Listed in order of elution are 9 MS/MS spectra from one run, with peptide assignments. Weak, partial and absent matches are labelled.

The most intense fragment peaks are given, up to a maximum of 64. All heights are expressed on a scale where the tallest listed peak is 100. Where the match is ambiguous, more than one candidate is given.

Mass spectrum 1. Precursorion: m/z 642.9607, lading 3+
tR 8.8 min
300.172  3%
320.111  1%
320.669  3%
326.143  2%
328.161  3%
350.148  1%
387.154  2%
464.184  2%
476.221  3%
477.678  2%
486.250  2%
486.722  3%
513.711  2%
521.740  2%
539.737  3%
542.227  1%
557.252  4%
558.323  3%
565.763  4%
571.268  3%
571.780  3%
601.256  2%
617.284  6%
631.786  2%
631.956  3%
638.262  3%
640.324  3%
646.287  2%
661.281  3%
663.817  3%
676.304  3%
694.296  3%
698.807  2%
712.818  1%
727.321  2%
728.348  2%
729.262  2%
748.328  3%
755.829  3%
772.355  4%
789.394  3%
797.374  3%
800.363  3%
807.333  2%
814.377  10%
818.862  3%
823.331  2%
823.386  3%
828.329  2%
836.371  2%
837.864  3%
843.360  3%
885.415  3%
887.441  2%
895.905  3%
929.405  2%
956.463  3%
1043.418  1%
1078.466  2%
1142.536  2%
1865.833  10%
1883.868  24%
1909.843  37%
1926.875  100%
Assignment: HTESSSRGQ[+0.9840]AASSHEQAR, 0.65; HTESSSR[+0.9840]GQAASSHEQAR, 0.15
Same sequence; the site is what is uncertain.
Neutral mass: 1925.860 Da
Labelled peaks (best match):
640.324,y5+
320.669,y5++
814.377,y7+
885.415,y8+
956.463,y9+
1142.536,y11+
542.227,b5+
521.740,b10++
557.252,b11++
712.818,b14++
797.374,y7-NH3+
728.348,y14-NH3++
836.371,y16-NH3++
350.148,b3-H2O+
1926.875,precursor+

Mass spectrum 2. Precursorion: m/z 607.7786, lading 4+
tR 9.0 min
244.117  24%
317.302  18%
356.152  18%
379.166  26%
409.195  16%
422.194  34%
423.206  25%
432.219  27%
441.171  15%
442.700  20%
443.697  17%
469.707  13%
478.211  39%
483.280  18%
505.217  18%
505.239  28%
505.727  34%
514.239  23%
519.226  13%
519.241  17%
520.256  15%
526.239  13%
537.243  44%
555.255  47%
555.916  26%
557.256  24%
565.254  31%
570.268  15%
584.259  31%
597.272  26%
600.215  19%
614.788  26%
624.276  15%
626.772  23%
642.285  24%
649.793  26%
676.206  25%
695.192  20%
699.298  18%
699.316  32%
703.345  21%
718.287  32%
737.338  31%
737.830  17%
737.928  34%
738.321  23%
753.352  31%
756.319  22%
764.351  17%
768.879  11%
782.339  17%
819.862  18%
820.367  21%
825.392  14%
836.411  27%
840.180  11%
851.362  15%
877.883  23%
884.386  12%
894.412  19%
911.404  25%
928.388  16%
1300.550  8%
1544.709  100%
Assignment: HTQTSSGGQAASSHEQ[+0.9840]ARSSAGER, 0.40
Neutral mass: 2427.085 Da
Labelled peaks:
432.219,y4+
614.788,y11++
737.338,y14++
1544.709,y15+
764.351,y23+++
555.255,b5+
642.285,b6+
699.298,b7+
756.319,b8+
884.386,b9+
442.700,b9++
478.211,b10++
557.256,b12++
649.793,y12-NH3++
537.243,b5-H2O+
624.276,b6-H2O+
738.321,b8-H2O+
469.707,b10-NH3++
505.217,b11-NH3++
441.171,int SSHE

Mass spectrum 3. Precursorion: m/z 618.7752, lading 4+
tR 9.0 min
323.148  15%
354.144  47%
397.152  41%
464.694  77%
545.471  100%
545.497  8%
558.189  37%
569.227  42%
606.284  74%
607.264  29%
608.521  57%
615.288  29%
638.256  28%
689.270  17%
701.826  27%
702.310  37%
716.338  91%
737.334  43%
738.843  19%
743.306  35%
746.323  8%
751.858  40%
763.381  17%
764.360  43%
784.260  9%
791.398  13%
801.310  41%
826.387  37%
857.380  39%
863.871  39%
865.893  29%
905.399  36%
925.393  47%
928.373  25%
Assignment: HTQN[+0.9840]SSSGQAASSHEQ[+0.9840]ARSSAGER, 0.35; HTQN[+0.9840]SSSGQAASSHEQAR[+0.9840]SSAGER, 0.15; HTQ[+0.9840]NSSSGQAASSHEQ[+0.9840]ARSSAGER, 0.15; HTQNSSSGQ[+0.9840]AASSHEQ[+0.9840]ARSSAGER, 0.10
Same sequence; the site is what is uncertain.
Neutral mass: 2471.072 Da
Labelled peaks (best match):
606.284,y6+
701.826,y13++
737.334,y14++
569.227,b5+
743.306,b7+
928.373,b9+
464.694,b9++
638.256,b6-H2O+
925.393,b18-NH3++

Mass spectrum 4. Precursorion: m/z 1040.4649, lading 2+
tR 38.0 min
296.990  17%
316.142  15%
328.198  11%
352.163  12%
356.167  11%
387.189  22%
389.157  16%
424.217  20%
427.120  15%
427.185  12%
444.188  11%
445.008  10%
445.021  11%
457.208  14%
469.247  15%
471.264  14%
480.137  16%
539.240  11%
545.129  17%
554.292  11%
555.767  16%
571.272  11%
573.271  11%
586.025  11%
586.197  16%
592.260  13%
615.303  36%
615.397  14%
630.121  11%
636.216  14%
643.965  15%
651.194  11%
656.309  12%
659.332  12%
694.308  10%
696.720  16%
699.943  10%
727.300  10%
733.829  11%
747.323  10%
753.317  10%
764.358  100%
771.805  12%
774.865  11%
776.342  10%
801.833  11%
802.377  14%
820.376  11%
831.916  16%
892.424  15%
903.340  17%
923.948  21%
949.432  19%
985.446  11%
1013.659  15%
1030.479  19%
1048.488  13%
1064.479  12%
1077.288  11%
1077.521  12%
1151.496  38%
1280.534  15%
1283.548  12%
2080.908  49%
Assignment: SDIAVEWESNGQPENNYK, 0.80
Neutral mass: 2078.915 Da
Labelled peaks:
424.217,y3+
764.358,y6+
892.424,y7+
949.432,y8+
387.189,b4+
615.303,b6+
747.323,y6-NH3+

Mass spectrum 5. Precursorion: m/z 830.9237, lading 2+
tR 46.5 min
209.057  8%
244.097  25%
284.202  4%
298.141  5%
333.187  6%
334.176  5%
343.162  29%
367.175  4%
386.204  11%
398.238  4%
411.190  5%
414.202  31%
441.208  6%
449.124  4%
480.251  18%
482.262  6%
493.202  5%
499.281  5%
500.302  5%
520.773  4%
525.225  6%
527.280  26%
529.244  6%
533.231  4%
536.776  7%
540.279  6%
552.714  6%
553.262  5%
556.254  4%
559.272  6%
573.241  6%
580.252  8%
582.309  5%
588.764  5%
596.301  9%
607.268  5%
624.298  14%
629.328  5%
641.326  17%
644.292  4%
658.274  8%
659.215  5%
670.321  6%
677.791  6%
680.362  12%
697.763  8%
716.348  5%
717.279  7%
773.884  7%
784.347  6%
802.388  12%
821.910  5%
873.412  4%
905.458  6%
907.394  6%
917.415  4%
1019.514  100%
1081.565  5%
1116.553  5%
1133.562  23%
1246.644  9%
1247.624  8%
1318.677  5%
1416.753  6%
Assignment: N[+0.9840]QVALNPQNTVFDAK isolated at M+1, 0.90
Neutral mass: 1659.833 Da (M+1 peak)
Labelled peaks:
480.251,y4+
680.362,y6+
1019.514,y9+
1133.562,y10+
1246.644,y11+
1416.753,y13+
343.162,b3+
414.202,b4+
527.280,b5+
641.326,b6+
624.298,b6-NH3+
386.204,a4+
821.910,precursor-NH3++
398.238,int VALN
441.208,int PQNT
540.279,int PQNTV

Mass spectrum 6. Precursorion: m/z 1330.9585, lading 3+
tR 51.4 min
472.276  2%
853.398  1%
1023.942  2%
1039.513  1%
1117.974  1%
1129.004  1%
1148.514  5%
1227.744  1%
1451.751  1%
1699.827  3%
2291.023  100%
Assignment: C[+57.0215]PEALFQPSFLGMESC[+57.0215]GIHETTFNSIMKC[+57.0215]DVDIR isolated at M+1, 0.55
Neutral mass: 3989.854 Da (M+1 peak)
Labelled peaks:
1699.827,y14+
1148.514,y19++
2291.023,b20+

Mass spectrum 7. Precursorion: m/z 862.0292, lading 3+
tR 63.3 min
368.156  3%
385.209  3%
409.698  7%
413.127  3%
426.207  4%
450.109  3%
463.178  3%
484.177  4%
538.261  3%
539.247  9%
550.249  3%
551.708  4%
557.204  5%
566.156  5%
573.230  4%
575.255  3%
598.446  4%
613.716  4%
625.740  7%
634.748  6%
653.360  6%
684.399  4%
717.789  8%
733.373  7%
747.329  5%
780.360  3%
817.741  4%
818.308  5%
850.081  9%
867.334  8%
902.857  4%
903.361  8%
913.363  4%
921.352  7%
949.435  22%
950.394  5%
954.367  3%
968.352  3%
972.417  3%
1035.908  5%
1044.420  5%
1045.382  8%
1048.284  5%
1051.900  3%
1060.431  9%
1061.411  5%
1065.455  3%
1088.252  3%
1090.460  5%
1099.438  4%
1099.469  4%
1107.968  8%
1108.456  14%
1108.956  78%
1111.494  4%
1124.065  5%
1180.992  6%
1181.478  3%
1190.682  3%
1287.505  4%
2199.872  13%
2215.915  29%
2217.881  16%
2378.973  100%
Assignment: GFYPSDISVEWESNGQPENNYK, carrying an aluminium ion in place of three protons (+23.958 Da) at an undetermined site, 0.40
Neutral mass: 2583.066 Da
Labelled peaks:
538.261,y4+
949.435,y8+
902.857,y15++
1060.431,y18++
1108.956,y19++
368.156,b3+
780.360,b7+
747.329,y6-NH3+
950.394,y16-H2O++
1051.900,y18-NH3++
2199.872,y19-NH3+
1181.478,y20-H2O++
1287.505,b11-H2O+
463.178,int YPSD
903.361,y15++ 13C

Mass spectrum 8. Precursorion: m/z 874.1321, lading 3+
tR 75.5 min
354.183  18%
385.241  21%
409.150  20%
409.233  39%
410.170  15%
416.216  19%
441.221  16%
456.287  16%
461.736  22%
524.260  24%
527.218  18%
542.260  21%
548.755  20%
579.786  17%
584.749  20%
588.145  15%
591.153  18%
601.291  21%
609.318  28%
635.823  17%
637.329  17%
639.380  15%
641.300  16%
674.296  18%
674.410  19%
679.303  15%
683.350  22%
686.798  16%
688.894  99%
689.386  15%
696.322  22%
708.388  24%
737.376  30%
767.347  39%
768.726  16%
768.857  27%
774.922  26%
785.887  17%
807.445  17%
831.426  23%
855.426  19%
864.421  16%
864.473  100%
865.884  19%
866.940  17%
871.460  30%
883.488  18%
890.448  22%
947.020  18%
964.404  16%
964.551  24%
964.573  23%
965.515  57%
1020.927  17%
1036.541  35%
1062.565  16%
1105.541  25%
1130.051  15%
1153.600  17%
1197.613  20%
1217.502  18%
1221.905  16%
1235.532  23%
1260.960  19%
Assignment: LISPESTVMLLEAQAATGGIIDPHR isolated at M+1, 0.85
Neutral mass: 2619.374 Da (M+1 peak)
Labelled peaks:
409.233,y3+
524.260,y4+
637.329,y5+
807.445,y7+
864.473,y8+
965.515,y9+
1036.541,y10+
774.922,y15++
1153.600,y22++
609.318,b6-H2O+

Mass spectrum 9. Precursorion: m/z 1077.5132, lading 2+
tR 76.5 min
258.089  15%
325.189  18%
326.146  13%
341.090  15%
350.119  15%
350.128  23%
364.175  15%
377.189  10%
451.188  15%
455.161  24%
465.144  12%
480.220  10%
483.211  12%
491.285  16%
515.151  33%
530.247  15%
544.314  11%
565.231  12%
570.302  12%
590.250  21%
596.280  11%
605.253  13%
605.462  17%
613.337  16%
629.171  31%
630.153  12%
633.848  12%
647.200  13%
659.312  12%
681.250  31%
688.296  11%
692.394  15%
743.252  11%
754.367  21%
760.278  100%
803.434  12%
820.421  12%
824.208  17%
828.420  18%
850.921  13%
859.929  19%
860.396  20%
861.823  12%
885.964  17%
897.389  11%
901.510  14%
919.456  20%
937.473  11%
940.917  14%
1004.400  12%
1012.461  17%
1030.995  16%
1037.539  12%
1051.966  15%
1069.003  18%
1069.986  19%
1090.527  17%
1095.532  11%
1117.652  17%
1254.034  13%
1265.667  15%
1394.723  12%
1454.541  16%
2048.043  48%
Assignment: C[+57.0215]C[+57.0215]QTN[-17.0265]IEPIFEGYISALR, 0.25; C[+57.0215]C[+57.0215]Q[-17.0265]TNIEPIFEGYISALR, 0.10
Same sequence; the site is what is uncertain.
Neutral mass: 2153.012 Da
Labelled peaks (best match):
1265.667,y11+
1394.723,y12+
647.200,b5+
760.278,b6+
1037.539,y9-H2O+
629.171,b5-H2O+
630.153,b5-NH3+
743.252,b6-NH3+
1069.003,precursor-NH3++

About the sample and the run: Digestion of the proteins employed trypsin. Mass spectrometer used: Q Exactive.